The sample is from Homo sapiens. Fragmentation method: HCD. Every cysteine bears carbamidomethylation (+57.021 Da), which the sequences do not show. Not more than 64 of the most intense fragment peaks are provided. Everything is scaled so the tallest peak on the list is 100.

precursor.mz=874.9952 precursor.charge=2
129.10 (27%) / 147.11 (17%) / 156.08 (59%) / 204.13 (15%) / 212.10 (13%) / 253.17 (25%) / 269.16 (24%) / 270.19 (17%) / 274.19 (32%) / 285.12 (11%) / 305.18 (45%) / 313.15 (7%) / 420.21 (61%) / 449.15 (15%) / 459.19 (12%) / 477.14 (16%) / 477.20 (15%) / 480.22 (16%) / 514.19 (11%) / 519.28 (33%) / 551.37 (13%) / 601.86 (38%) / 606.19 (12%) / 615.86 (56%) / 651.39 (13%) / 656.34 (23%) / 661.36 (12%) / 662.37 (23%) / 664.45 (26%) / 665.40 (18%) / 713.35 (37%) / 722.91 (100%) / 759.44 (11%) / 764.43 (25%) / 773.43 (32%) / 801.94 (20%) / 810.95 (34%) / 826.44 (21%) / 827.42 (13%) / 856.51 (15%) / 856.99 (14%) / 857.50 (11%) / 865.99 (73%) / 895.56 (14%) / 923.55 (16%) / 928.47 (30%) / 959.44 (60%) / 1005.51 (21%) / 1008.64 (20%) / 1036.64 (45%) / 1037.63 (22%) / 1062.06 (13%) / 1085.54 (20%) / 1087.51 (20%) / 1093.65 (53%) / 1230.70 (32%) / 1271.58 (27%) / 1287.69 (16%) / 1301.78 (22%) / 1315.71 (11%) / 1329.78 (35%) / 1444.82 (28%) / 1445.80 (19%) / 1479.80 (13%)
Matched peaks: y1 +K 147.11; y2 +G 204.13; y3 +T 305.18; y4 +D 420.21; y5 +V 519.28; y6 +H 656.34; y7 +G 713.35; y8 +L 826.44; y10 +CV 1085.54; y14 1479.80; b2 +LR 270.19; b5 +API 551.37; b6 +I 664.45; b8 +CV 923.55; b9 +L 1036.64; b10 +G 1093.65; b11 +H 1230.70; b11++ 615.86; b12 +V 1329.78; b12++ 665.40; b13 +D 1444.82; b13++ 722.91; b14++ +T 773.43; b15++ +G 801.94; y1-H2O 129.10; b2-NH3 253.17; b14-H2O++ 764.43; a8 895.56; a9 1008.64; parent-H2O++ 865.99
Ranked matches:
#1 LRAPIICVLGHVDTGK (prob. 99%)
Modified residues: only the fixed ones; Chemical formula: C77H133N23O21S; Theoretical neutral mass: 1747.9767 Da; Error: -0.5 ppm; Backbone bonds with an ion: 11 of 15; Source protein: Eukaryotic translation initiation factor 5B (EIF5B, O60841); Protein positions: 629-644; Organism: Homo sapiens; Order not fixed by the main ion series: L1-R2, A3-I5, C7-V8